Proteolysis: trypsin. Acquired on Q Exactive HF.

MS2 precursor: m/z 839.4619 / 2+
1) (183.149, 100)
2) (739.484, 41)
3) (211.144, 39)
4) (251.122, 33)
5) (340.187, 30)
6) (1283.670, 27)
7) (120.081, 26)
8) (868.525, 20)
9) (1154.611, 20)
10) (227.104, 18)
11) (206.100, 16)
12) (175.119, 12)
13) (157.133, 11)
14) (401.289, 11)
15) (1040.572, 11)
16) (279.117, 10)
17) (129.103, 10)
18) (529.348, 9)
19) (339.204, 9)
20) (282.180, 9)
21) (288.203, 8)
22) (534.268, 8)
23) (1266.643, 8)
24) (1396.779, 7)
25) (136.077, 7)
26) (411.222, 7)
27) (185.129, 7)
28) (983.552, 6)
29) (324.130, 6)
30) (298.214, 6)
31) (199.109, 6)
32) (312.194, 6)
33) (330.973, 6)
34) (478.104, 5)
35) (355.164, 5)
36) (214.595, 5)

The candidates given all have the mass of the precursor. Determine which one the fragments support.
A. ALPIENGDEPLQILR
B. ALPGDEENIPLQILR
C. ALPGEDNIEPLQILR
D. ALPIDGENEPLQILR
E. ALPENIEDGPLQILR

(A)
Matches (b and y ions) = 12 for A, 8 for B, 9 for C, 9 for D and 9 for E.

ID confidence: 99%
Labelled peaks: 175.119: y1 +R, 288.203: y2 +L, 401.289: y3 +I, 529.348: y4 +Q, 739.484: y6 +PL, 868.525: y7 +E, 983.552: y8 +D, 1040.572: y9 +G, 1154.611: y10 +N, 1283.670: y11 +E, 185.129: b2 +AL, 282.180: b3 +P, 1266.643: y11-NH3, 157.133: a2, 339.204: internal-PLQ, 340.187: internal-PIE